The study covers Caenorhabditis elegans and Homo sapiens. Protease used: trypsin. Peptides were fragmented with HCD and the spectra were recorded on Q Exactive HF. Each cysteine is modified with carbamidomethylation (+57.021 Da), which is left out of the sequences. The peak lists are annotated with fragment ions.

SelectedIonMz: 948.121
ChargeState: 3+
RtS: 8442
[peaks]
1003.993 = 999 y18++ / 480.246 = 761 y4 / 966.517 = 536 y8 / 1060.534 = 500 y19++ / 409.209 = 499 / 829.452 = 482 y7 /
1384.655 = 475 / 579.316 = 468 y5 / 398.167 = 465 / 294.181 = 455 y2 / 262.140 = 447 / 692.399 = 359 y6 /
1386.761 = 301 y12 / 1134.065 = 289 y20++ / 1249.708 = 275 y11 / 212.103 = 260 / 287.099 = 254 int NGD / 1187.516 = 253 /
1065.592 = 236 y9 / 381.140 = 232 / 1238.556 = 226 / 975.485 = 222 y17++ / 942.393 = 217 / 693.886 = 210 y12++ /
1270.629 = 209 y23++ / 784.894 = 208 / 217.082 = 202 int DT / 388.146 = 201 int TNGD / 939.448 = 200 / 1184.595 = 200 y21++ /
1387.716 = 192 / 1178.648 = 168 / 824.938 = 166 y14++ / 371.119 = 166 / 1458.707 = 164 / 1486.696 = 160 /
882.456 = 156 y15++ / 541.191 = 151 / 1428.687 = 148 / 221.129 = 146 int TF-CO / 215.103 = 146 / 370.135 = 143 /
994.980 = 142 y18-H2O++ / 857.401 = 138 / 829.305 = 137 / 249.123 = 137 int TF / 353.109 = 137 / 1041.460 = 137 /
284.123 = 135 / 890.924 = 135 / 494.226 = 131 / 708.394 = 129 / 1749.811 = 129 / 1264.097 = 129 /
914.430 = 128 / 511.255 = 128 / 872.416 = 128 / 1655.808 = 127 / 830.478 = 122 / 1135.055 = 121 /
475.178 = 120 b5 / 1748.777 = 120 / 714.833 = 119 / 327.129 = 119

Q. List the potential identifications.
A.
- STNGDTFLGGEDFDHALVHHLVGEFK: 99%

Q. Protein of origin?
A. Heat shock protein hsp-6 (hsp-6, P11141, Caenorhabditis elegans), residues 245 to 270.